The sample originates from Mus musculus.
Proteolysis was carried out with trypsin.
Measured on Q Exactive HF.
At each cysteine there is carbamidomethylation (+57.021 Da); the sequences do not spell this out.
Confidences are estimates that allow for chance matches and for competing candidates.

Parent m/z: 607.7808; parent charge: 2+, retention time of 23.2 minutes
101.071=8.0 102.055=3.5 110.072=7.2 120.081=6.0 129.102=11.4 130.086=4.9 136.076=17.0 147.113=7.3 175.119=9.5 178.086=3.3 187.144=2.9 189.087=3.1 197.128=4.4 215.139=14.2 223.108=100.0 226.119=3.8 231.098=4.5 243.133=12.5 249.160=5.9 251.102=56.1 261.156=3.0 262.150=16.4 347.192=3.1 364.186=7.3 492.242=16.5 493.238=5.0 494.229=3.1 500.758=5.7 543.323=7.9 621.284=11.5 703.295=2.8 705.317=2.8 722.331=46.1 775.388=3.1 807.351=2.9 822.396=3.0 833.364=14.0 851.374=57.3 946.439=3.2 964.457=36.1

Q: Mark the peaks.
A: a2 at 223.108 | y7 at 851.374 | b2 at 251.102 | y6 at 722.331 | y8 at 964.457 | immonium Y at 136.076 | y4 at 492.242 | y2 at 262.150 | int. IE-CO at 215.139 | y7-H2O at 833.364 | int. IE at 243.133 | y5 at 621.284 | y1 at 175.119 | b3 at 364.186 | int. ET at 231.098 | immonium E at 102.055 | y8-H2O at 946.439

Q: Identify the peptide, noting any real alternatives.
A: SYIETETESR
Est. probability: 0.99

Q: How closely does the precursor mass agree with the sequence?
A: Calculated m/z 607.7804 implies an error of +0.6 ppm.

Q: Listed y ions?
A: y1, y2, y4, y5, y6, y7 and y8.

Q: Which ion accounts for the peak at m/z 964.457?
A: m/z 964.457 is y8: the last 8 residues (IETETESR), charge 1+.